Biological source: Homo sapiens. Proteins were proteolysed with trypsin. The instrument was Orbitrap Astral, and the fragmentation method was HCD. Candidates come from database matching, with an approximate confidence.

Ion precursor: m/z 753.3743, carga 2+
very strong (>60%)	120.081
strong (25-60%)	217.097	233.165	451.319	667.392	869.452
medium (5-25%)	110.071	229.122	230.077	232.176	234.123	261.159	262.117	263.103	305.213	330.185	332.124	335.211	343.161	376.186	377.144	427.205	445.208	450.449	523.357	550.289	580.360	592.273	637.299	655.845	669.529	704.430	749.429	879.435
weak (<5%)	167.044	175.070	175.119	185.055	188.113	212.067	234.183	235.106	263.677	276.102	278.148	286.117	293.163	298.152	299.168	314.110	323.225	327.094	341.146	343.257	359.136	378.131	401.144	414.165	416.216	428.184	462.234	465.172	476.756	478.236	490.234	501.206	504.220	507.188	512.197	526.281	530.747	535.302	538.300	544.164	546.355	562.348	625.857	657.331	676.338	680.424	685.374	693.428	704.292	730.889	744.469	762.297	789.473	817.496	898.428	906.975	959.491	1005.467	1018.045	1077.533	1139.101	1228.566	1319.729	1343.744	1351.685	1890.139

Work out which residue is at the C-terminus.
Lysine, K.

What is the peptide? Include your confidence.
FLDNFDSSEK[+304.2071] (99%)

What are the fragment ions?
y1 +K[+304.2071] 451.319, y2 +E 580.360, y3 +S 667.392, y5 +DS 869.452, b2 +FL 261.159, b3 +D 376.186, b4 +N 490.234, b5 +F 637.299, y2-H2O 562.348, y8-NH3 1228.566, a2 233.165, a4 462.234, internal SS 175.070, internal DN 230.077, internal NF-CO 234.123, internal FD-CO 235.106, internal NF 262.117, internal FD 263.103, internal LDN 343.161, internal DNF 377.144, immonium F 120.081, tag ion 305.213

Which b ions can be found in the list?
b2, b3, b4 and b5.

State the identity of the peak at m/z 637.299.
The signal at m/z 637.299 is annotated b5: the first 5 residues (FLDNF), charge 1+.

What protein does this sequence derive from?
Calcyphosin (CAPS, Q13938), residues 230 to 239.

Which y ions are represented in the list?
y1, y2, y3 and y5.